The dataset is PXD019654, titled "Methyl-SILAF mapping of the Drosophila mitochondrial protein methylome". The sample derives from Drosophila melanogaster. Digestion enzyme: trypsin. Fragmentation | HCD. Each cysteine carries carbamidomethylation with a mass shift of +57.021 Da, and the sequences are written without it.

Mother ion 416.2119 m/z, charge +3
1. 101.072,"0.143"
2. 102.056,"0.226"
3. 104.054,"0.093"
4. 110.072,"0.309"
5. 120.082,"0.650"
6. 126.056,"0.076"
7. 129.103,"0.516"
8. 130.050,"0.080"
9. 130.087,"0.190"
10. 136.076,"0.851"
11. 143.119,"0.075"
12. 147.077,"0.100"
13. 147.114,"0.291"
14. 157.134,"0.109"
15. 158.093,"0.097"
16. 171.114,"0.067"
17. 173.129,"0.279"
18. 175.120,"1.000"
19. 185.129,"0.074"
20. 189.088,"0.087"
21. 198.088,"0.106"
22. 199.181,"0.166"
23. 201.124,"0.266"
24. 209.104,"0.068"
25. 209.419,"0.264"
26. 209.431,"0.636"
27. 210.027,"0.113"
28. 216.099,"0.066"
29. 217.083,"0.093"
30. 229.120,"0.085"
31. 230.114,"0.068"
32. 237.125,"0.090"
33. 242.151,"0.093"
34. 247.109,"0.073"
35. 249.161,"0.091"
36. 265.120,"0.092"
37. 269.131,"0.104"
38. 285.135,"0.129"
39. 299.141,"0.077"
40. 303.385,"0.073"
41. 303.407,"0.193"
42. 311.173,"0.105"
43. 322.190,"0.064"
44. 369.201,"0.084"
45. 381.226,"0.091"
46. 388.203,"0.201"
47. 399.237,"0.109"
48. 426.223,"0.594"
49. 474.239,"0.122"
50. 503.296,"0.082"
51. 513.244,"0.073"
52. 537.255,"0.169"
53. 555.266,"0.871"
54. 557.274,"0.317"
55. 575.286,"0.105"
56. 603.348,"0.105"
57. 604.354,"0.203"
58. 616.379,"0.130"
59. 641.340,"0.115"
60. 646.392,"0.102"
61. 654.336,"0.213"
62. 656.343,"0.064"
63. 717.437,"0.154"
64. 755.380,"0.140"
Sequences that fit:
#1 QSLYTVEGGHR, probability 99%
Modifications: none; Calculated mass: 1245.6102 Da; Precursor mass error: +2.9 ppm; Bonds covered: 7 of 10; Protein match: Prohibitin (Phb2, A8DYI6); Precursor neutral mass: 1245.614 Da; Order taken from the database: Q1-S2, L3-Y4, G9-H10
Ion assignments: 175.120 = y1 | 369.201 = y3 | 426.223 = y4 | 555.266 = y5 | 654.336 = y6 | 755.380 = y7 | 216.099 = b2 | 158.093 = y1-NH3 | 537.255 = y5-H2O | 269.131 = y5-H2O^2 | 198.088 = b2-H2O | 311.173 = b3-H2O | 474.239 = b4-H2O | 575.286 = b5-H2O | 101.072 = a1 | 173.129 = int SL-CO | 201.124 = int SL | 229.120 = int VE | 237.125 = int YT-CO | 247.109 = int YT-H2O | 265.120 = int YT | 102.056 = immonium E | 110.072 = immonium H | 136.076 = immonium Y